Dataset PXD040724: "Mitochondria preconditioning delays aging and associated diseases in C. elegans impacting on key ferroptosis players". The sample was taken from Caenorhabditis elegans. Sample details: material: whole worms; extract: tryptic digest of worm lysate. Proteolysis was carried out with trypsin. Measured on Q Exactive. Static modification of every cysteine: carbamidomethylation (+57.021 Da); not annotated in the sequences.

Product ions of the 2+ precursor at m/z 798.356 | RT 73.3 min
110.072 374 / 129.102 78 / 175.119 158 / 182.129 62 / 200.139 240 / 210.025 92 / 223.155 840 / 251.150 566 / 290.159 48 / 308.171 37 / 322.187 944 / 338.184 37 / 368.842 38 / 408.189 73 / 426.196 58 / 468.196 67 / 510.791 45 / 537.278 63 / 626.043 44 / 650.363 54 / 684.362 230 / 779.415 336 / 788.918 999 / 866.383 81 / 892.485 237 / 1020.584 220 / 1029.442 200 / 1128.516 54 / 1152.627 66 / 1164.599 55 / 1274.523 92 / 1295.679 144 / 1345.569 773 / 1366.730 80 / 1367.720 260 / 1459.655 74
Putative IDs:
  HIGCVYSGMGPDFR | very high
PTMs: only the fixed ones; Molecular formula: C69H102N20O20S2; Intensity explained: 54%; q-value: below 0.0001; Protein match: Proteasome subunit alpha type-2 (pas-2, Q27488); Organism: Caenorhabditis elegans; Residues whose order the peaks leave open: H1-I2, S7-D12
Peak labels: 175.119 y1; 322.187 y2; 866.383 y8; 1029.442 y9; 1128.516 y10; 1345.569 y12; 251.150 b2; 308.171 b3; 468.196 b4; 1274.523 b12; 290.159 b3-18; 223.155 a2; 110.072 H immonium
Likely co-fragmented peptide: QVAGSMKLELAQYR, 2+, precursor 797.42. Ions: 338.184 y2; 537.278 y4; 650.363 y5; 892.485 y7; 1020.584 y8; 1295.679 y11